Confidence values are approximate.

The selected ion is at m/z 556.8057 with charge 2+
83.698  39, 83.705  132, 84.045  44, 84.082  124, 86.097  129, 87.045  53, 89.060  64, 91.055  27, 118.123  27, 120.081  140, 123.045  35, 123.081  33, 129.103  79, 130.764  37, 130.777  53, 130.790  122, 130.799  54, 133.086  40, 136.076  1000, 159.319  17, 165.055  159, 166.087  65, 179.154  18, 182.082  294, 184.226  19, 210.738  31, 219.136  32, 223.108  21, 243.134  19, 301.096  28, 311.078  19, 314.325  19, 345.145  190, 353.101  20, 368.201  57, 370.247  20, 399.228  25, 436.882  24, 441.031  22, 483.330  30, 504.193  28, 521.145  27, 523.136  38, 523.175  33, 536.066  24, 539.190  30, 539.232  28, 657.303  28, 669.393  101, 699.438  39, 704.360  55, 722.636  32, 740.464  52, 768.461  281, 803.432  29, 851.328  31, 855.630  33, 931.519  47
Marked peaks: 182.082: y1 +Y; 345.145: y2 +Y; 370.247: b3 +KQI; 483.330: b4 +L; 669.393: b6 +EG; 768.461: b7 +V; 931.519: b8 +Y; 740.464: a7; 243.134: int(LE); 399.228: int(LEGV); 84.045: E-H2O immonium; 84.082: K-NH3 immonium; 86.097: L/I immonium; 136.076: Y immonium
Peptide: KQILEGVYY (prob. 0.99)
Modified residues: none
Molecular formula: C53H81N11O15
Explained intensity: 55%
From protein: Serine/threonine-protein kinase 17B (STK17B, O94768)
Location: 140-148

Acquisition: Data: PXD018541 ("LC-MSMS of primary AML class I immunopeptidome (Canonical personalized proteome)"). Organism of origin: Homo sapiens. Conditions of this sample: material: leukemic blasts; clinical group: acute myeloid leukemia; extract: MHC class I peptides. There was no protease digestion in this experiment. Recorded on Q Exactive HF.